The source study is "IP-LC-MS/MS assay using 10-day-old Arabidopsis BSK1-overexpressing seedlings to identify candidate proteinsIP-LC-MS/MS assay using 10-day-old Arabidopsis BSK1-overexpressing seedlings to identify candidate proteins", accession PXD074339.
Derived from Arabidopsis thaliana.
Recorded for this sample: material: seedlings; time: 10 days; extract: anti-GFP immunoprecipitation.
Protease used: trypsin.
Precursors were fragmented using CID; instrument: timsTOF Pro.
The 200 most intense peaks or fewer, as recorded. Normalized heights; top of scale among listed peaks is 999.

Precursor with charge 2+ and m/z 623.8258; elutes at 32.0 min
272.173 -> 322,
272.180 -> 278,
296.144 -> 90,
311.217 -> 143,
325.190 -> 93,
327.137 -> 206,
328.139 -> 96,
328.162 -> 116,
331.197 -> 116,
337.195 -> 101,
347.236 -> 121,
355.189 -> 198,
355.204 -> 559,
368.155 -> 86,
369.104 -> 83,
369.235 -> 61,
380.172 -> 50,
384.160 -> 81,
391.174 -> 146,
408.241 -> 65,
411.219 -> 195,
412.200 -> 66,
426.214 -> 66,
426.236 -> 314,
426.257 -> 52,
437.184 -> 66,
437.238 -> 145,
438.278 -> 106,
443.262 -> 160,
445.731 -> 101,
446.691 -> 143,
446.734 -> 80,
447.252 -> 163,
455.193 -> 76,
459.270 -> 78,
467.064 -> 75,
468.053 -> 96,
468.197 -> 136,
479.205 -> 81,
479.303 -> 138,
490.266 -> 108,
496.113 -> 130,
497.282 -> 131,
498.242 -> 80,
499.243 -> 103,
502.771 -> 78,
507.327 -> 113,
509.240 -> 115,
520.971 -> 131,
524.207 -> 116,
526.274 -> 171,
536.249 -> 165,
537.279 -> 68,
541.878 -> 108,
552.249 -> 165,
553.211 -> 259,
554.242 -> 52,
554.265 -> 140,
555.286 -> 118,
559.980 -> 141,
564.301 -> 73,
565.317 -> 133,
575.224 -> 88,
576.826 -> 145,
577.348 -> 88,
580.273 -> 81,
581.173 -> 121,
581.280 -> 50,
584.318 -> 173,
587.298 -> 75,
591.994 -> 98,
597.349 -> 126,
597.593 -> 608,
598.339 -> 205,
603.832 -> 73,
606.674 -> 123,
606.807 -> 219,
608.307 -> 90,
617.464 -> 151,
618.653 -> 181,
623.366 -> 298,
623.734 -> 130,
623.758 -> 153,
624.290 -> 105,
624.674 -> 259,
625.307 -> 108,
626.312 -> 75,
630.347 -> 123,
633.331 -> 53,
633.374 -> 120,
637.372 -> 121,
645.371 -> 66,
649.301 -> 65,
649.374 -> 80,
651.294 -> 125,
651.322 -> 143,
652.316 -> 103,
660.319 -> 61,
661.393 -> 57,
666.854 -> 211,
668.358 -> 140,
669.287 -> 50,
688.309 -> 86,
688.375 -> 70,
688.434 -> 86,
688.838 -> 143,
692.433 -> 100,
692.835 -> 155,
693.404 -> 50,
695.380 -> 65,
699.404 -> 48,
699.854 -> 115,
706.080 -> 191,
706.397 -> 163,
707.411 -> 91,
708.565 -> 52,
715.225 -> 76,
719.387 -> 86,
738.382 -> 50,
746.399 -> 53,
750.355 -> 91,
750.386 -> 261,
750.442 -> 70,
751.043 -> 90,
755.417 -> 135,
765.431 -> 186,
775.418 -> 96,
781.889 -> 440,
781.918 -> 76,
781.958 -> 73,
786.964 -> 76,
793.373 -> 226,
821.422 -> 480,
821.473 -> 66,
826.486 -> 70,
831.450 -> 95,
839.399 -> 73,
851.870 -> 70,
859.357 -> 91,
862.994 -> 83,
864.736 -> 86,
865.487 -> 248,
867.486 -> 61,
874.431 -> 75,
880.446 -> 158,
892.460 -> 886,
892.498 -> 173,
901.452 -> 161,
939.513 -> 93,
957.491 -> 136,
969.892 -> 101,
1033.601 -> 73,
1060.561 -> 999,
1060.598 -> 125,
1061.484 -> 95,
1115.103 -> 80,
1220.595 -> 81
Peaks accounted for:
y4: 355.204
y5 +A: 426.236
y6 +A: 497.282
y8 +PV: 693.404
b5: 384.160
b7 +VA: 554.265
b8 +P: 651.322
b9 +V: 750.386
b10 +A: 821.422
b11 +A: 892.460
b13 +PA: 1060.561
b7-18: 536.249
int PGGD: 327.137
int PGGD+i: 328.139
Assignment: GPGGDVAPVAAPAPA (prob. 85%)
PTMs: none
Molecular formula: C55H87N15O18
Mass error: +1.4 ppm
Cleavages seen: 7 of 14
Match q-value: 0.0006
Observed mass: 1245.637 Da
Order taken from the database: G1-D5, V6-A7, P12-A13, P14-A15